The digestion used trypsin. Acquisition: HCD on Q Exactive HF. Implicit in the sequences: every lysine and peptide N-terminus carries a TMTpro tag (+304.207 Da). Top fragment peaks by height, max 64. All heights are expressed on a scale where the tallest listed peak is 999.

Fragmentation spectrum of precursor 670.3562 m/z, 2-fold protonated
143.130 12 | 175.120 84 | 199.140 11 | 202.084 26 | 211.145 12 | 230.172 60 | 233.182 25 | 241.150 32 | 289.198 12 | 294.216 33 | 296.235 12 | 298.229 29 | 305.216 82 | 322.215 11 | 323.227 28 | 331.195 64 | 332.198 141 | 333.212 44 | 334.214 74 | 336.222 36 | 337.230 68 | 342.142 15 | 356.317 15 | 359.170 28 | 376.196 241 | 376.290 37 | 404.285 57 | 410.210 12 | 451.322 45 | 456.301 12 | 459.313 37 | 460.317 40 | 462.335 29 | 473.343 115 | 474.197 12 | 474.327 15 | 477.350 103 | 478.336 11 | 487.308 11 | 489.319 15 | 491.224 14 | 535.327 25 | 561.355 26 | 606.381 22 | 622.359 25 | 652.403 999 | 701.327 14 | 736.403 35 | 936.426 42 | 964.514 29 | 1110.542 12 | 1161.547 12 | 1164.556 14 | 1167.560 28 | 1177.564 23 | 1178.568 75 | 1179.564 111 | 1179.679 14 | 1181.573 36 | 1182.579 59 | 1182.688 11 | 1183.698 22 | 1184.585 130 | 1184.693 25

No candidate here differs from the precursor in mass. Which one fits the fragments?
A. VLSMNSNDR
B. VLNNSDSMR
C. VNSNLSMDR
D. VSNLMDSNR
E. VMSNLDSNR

Candidate E, VMSNLDSNR.

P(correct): 0.99
Peak identities: 376.196 = y3, 175.120 = y1, 305.216 = tag ion, 404.285 = b1, 936.426 = y8, 376.290 = a1, 736.403 = b4, 964.514 = b6, 359.170 = y3-NH3, 622.359 = b3, 535.327 = b2, 701.327 = y6-NH3, 491.224 = y4, 474.197 = y4-NH3